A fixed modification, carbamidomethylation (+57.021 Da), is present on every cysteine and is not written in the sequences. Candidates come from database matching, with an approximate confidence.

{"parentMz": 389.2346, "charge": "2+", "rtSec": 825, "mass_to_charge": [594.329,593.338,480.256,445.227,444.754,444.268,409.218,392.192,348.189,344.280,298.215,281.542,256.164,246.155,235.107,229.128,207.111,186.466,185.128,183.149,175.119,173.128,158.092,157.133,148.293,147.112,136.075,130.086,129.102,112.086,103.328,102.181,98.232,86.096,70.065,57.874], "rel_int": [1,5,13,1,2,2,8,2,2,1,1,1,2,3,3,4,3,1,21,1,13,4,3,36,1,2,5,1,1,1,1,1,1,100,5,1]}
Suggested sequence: AILSFAR 80%
Neutral mass: 776.455 Da
Identified fragments: imm. L/I 86.10, imm. R-NH3 112.09, a2 157.13, y1-NH3 158.09, y1 175.12, b2 185.13, int SF-CO 207.11, y2-NH3 229.13, int SF 235.11, y2 246.16, b3 298.22, int LSF 348.19, y4 480.26, y5 593.34

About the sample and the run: Protease for the digest: trypsin. Fragmentation: HCD; instrument: Q Exactive.